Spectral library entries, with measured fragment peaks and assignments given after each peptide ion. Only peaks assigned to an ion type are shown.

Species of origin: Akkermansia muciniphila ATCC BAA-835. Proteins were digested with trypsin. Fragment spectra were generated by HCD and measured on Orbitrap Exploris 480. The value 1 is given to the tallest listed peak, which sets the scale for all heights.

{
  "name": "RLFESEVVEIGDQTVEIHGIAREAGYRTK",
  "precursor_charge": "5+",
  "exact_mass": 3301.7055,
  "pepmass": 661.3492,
  "peaks": {"101.071": [0.09, "immonium Q"], "102.055": [0.18, "immonium E"], "129.102": [0.14, "y1-H2O"], "136.075": [0.09, "immonium Y"], "201.124": [0.12, "TV internal"], "229.118": [0.23, "EV internal"], "372.688": [0.06, "b6-H2O 2+"], "431.228": [0.16, "b7 2+"], "480.761": [0.11, "b8 2+"], "545.281": [0.08, "b9 2+"], "546.302": [0.10, "b4"], "600.994": [0.14, "y16 3+"], "611.339": [0.25, "y11 2+"], "615.327": [0.07, "b5-H2O"], "633.337": [0.09, "b5"], "643.682": [0.12, "y17 3+"], "679.868": [0.34, "y12 2+"], "682.026": [0.20, "y18 3+"], "701.032": [0.88, "y19 3+"], "736.409": [0.30, "y13 2+"], "738.727": [0.47, "y20 3+"], "762.378": [0.94, "b6"], "781.741": [0.13, "y21 3+"], "792.419": [0.06, "y14-NH3 2+"], "800.932": [0.76, "y14 2+"], "814.768": [0.06, "y22 3+"], "833.447": [0.12, "a7"], "843.440": [0.06, "b7-H2O"], "850.468": [0.47, "y15 2+"], "861.447": [1.00, "b7"], "900.992": [0.60, "y16 2+"], "932.524": [0.07, "a8"], "942.514": [0.07, "b8-H2O"], "956.509": [0.09, "y17-NH3 2+"], "960.515": [0.33, "b8"], "965.018": [0.15, "y17 2+"], "1022.538": [0.08, "y18 2+"], "1042.539": [0.07, "y19-NH3 2+"], "1051.048": [0.43, "y19 2+"], "1089.558": [0.48, "b9"], "1107.589": [0.08, "y20 2+"]}
}
Estimated confidence: firm, 99%

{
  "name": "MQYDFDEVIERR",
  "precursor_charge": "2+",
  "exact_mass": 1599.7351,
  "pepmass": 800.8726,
  "peaks": {"101.071": [0.07, "immonium Q"], "104.053": [0.33, "immonium M"], "112.087": [0.05, "immonium R-NH3"], "120.081": [0.07, "immonium F"], "136.076": [0.11, "immonium Y"], "175.119": [0.37, "y1"], "243.080": [0.09, "b2-NH3"], "260.107": [0.52, "b2"], "331.221": [0.27, "y2"], "401.233": [0.49, "y6 2+"], "423.169": [0.07, "b3"], "443.238": [0.06, "y3-NH3"], "532.280": [1.00, "y8 2+"], "538.193": [0.09, "b4"], "541.191": [0.07, "YDFD internal"], "556.321": [0.10, "y4-NH3"], "589.794": [0.09, "y9 2+"], "671.328": [0.21, "y10 2+"], "672.422": [0.10, "y5"], "726.843": [0.08, "y11-NH3 2+"], "735.356": [0.13, "y11 2+"], "791.868": [0.16, "prec-H2O 2+"], "899.463": [0.13, "y7-NH3"], "916.486": [0.06, "y7"], "1046.525": [0.12, "y8-NH3"], "1063.553": [0.09, "y8"], "1161.560": [0.17, "y9-NH3"], "1178.578": [0.08, "y9"], "1324.620": [0.29, "y10-NH3"], "1341.651": [0.09, "y10"], "1426.634": [0.10, "b11"]}
}
Estimated confidence: firm, 99%

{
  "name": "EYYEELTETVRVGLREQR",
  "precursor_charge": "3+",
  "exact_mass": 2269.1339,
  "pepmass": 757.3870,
  "peaks": {"102.055": [0.04, "a1"], "136.076": [0.31, "immonium Y"], "175.119": [0.07, "y1"], "265.118": [0.40, "a2"], "275.103": [0.05, "b2-H2O"], "293.113": [0.23, "b2"], "303.178": [0.15, "y2"], "422.154": [0.04, "YEE internal"], "438.165": [0.04, "b3-H2O"], "456.176": [0.03, "b3"], "607.365": [0.06, "y10 2+"], "660.018": [0.21, "y16 3+"], "671.881": [0.03, "y11 2+"], "713.894": [0.09, "y12-NH3 2+"], "722.406": [0.17, "y12 2+"], "751.382": [1.00, "prec-H2O 3+"], "770.435": [0.09, "y13-NH3 2+"], "778.948": [0.16, "y13 2+"], "834.469": [0.04, "y14-H2O 2+"], "834.956": [0.15, "y14-NH3 2+"], "843.470": [0.23, "y14 2+"], "898.984": [0.05, "y15-H2O 2+"], "899.480": [0.15, "y15-NH3 2+"], "907.991": [0.34, "y15 2+"], "975.489": [0.03, "b16-H2O 2+"], "980.520": [0.06, "y16-H2O 2+"], "981.011": [0.16, "y16-NH3 2+"], "984.498": [0.17, "b16 2+"], "989.522": [0.50, "y16 2+"], "1048.530": [0.04, "b17 2+"], "1071.065": [0.04, "y17 2+"]}
}
Estimated confidence: firm, 99%